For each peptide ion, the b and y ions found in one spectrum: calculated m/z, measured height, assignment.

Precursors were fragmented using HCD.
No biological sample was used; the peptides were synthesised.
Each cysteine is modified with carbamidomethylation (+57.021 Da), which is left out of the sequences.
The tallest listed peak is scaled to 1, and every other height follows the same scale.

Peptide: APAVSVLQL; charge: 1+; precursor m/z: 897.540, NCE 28
(169.097, 0.22) = b2
(240.134, 0.34) = b3
(260.160, 0.24) = y2
(339.203, 0.72) = b4
(373.245, 0.18) = y3
(426.235, 0.46) = b5
(472.313, 0.04) = y4
(525.303, 1.00) = b6
(559.345, 0.13) = y5
(638.387, 0.82) = b7
(658.413, 0.08) = y6
(766.446, 0.60) = b8
(826.503, 0.05) = y8

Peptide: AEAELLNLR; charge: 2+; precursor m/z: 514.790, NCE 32
(175.119, 0.08) = y1
(201.087, 0.65) = b2
(272.124, 0.13) = b3
(288.203, 0.05) = y2
(401.167, 0.05) = b4
(402.246, 0.23) = y3
(515.330, 0.51) = y4
(628.414, 0.52) = y5
(757.457, 0.38) = y6
(828.494, 1.00) = y7
(957.536, 0.02) = y8

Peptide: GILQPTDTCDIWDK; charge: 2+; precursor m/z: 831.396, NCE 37
(147.113, 0.19) = y1
(171.113, 1.00) = b2
(262.140, 0.39) = y2
(284.197, 0.55) = b3
(412.255, 0.02) = b4
(448.219, 0.62) = y3
(561.303, 0.30) = y4
(625.772, 0.06) = y10++
(676.330, 0.14) = y5
(836.361, 0.16) = y6
(937.408, 0.23) = y7
(1052.435, 0.14) = y8
(1153.483, 0.14) = y9
(1250.536, 0.52) = y10

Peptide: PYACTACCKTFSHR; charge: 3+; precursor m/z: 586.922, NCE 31
(175.119, 0.15) = y1
(261.123, 0.25) = b2
(312.178, 0.04) = y2
(324.167, 0.01) = y5++
(332.160, 0.08) = b3
(388.214, 0.02) = y6++
(399.210, 0.10) = y3
(468.229, 0.03) = y7++
(492.191, 0.03) = b4
(546.278, 0.14) = y4
(548.245, 0.08) = y8++
(583.763, 0.08) = y9++
(593.239, 0.02) = b5
(607.244, 0.02) = b10++
(634.287, 0.17) = y10++
(647.326, 0.26) = y5
(664.276, 0.03) = b6
(714.302, 0.35) = y11++
(749.821, 1.00) = y12++
(775.421, 0.09) = y6
(824.307, 0.01) = b7
(831.353, 0.57) = y13++
(935.452, 0.07) = y7
(1095.482, 0.09) = y8
(1166.519, 0.05) = y9
(1267.567, 0.04) = y10
(1427.598, 0.01) = y11

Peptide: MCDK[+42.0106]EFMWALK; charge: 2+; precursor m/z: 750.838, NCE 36
(147.113, 0.81) = y1
(260.197, 0.74) = y2
(292.078, 0.61) = b2
(331.234, 0.91) = y3
(407.105, 0.21) = b3
(517.313, 1.00) = y4
(577.211, 0.13) = b4
(648.354, 0.46) = y5
(685.318, 0.04) = y10++
(706.253, 0.11) = b5
(795.422, 0.64) = y6
(853.322, 0.24) = b6
(924.465, 0.64) = y7
(984.362, 0.04) = b7
(1094.570, 0.34) = y8
(1209.597, 0.51) = y9
(1241.479, 0.03) = b9
(1369.628, 0.15) = y10

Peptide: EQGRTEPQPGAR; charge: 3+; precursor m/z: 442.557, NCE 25
(175.119, 0.02) = y1
(200.619, 0.16) = y4++
(258.108, 0.02) = b2
(303.178, 0.05) = y3
(313.174, 0.14) = y6++
(399.691, 0.03) = b7++
(400.230, 1.00) = y4
(463.720, 0.04) = b8++
(528.289, 0.03) = y5
(534.781, 0.20) = y10++
(598.810, 0.02) = y11++
(625.342, 0.11) = y6
(701.321, 0.07) = b6
(798.374, 0.02) = b7
(926.433, 0.03) = b8

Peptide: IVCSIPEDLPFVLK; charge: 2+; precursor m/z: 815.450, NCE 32
(147.113, 0.02) = y1
(213.160, 0.22) = b2
(260.197, 0.04) = y2
(359.265, 0.03) = y3
(373.190, 0.17) = b3
(460.222, 0.12) = b4
(529.300, 0.06) = y9++
(573.307, 0.02) = b5
(603.386, 0.37) = y5
(716.471, 0.13) = y6
(799.402, 0.02) = b7
(831.497, 0.05) = y7
(960.540, 0.03) = y8
(1057.593, 1.00) = y9
(1170.677, 0.04) = y10
(1257.709, 0.06) = y11
(1417.740, 0.05) = y12

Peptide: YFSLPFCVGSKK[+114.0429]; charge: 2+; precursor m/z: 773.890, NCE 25
(261.156, 0.04) = y1
(311.139, 0.15) = b2
(389.251, 0.02) = y2
(398.171, 0.24) = b3
(476.283, 0.02) = y3
(511.255, 0.05) = b4
(518.766, 0.22) = y8++
(533.304, 0.10) = y4
(575.308, 0.08) = y9++
(618.824, 0.08) = y10++
(632.373, 0.04) = y5
(692.358, 0.03) = y11++
(755.376, 0.01) = b6
(792.403, 0.06) = y6
(939.472, 0.05) = y7
(1014.475, 0.01) = b8
(1036.524, 1.00) = y8
(1149.609, 0.06) = y9
(1236.641, 0.15) = y10
(1286.624, 0.01) = b11

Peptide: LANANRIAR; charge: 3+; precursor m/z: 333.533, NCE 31
(175.119, 0.27) = y1
(185.128, 0.05) = b2
(246.156, 0.07) = y2
(315.196, 0.02) = y5++
(350.714, 0.09) = y6++
(359.240, 0.07) = y3
(407.736, 0.51) = y7++
(443.254, 1.00) = y8++
(640.353, 0.03) = b6

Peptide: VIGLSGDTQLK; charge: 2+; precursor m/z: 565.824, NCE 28
(147.113, 0.01) = y1
(213.160, 0.24) = b2
(260.197, 0.01) = y2
(270.181, 0.20) = b3
(383.265, 0.02) = b4
(489.303, 0.05) = y4
(516.290, 0.06) = y10++
(604.330, 0.01) = y5
(661.352, 0.12) = y6
(748.384, 0.40) = y7
(861.468, 0.06) = y8
(918.489, 1.00) = y9
(1031.573, 0.04) = y10

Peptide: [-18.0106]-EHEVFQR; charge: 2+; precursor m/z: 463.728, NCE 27
(175.119, 0.17) = y1
(249.098, 0.85) = b2
(303.178, 0.21) = y2
(378.141, 0.83) = b3
(408.212, 0.07) = y6++
(450.246, 1.00) = y3
(477.209, 0.39) = b4
(549.314, 0.52) = y4
(624.278, 0.07) = b5
(678.357, 0.78) = y5
(752.336, 0.02) = b6

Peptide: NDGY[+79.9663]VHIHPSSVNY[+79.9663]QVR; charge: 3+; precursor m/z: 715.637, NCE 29
(175.119, 0.11) = y1
(230.077, 0.45) = b2
(274.187, 0.02) = y2
(287.099, 0.07) = b3
(508.703, 0.04) = b8++
(530.128, 0.15) = b4
(565.255, 1.00) = y9++
(600.745, 0.02) = b10++
(629.197, 0.02) = b5
(633.785, 0.16) = y10++
(645.276, 0.10) = y4
(758.856, 0.46) = y12++
(766.256, 0.09) = b6
(808.391, 0.50) = y13++
(858.387, 0.11) = y6
(879.340, 0.09) = b7
(929.906, 0.18) = y14++
(945.419, 0.23) = y7
(958.416, 1.00) = y15++
(1015.930, 0.27) = y16++
(1032.451, 0.16) = y8
(1129.504, 0.59) = y9
(1266.563, 0.16) = y10

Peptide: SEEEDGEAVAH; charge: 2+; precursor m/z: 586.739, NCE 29
(156.077, 0.32) = y1
(217.082, 1.00) = b2
(227.114, 0.46) = y2
(326.182, 0.19) = y3
(346.124, 0.26) = b3
(349.659, 0.02) = y7++
(397.219, 0.34) = y4
(414.180, 0.01) = y8++
(475.167, 0.06) = b4
(478.701, 0.01) = y9++
(526.262, 0.09) = y5
(583.283, 0.43) = y6
(590.194, 0.02) = b5
(698.310, 0.57) = y7
(827.353, 0.46) = y8
(847.295, 0.01) = b8
(956.396, 0.62) = y9

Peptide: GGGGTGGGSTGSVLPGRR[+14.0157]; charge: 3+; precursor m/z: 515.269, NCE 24
(115.050, 0.02) = b2
(172.072, 0.03) = b3
(229.093, 0.05) = b4
(330.141, 0.07) = b5
(387.162, 0.01) = b6
(428.262, 0.02) = y8++
(478.785, 0.02) = y9++
(499.310, 0.01) = y4
(522.301, 0.05) = y10++
(550.812, 0.10) = y11++
(579.323, 0.34) = y12++
(607.834, 1.00) = y13++
(658.357, 0.30) = y14++
(686.868, 0.10) = y15++
(715.379, 0.07) = y16++